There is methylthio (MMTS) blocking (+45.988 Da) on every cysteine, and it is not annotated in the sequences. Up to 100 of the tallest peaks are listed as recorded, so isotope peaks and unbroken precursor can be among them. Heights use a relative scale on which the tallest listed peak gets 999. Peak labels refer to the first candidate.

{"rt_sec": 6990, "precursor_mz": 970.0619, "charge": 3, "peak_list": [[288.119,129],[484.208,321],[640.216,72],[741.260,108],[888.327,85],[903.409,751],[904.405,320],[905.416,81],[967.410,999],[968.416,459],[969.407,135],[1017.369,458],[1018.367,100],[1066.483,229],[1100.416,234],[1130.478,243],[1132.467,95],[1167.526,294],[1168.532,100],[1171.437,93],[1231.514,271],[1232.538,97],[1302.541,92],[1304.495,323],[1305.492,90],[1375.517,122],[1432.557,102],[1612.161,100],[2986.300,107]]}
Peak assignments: [(967.410, "y8"), (903.409, "y8-CH4SO"), (968.416, "y8 13C"), (1017.369, "b8"), (1304.495, "b11"), (484.208, "y8 2+"), (904.405, "y8-CH4SO 13C"), (1167.526, "y10-CH4SO"), (1231.514, "y10"), (1130.478, "y9"), (1100.416, "b9-H2O"), (288.119, "internal TAD"), (1375.517, "b12"), (741.260, "b6"), (1432.557, "b13"), (1018.367, "b8 13C"), (1168.532, "y10-CH4SO 13C"), (1171.437, "b10-H2O"), (1302.541, "y11"), (1305.492, "b11 13C"), (888.327, "b7"), (905.416, "y8-CH4SO 13C2"), (640.216, "b5")]
Candidate peptides:
1. (ac)-SDEEHTFETADAGSSATYPM(ox)QCSALR | probable, 90%
Modifications: acetylation on the N-terminus and oxidation on M20; Formula: C118H178N32O48S3; Error: +0.2 ppm; Matched intensity: 88%; Backbone bonds with an ion: 11 of 25; Protein: Eukaryotic translation initiation factor 5A-1 (HYP2, P23301); Residues: 2-27

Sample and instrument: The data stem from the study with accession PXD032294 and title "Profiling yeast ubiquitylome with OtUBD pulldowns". Organism: Saccharomyces cerevisiae. Sample conditions: material: whole cell lysate, affinity pulldown eluate; medium: YPD; time: mid-exponential phase. The proteins underwent trypsin digestion. Instrument used: Q Exactive.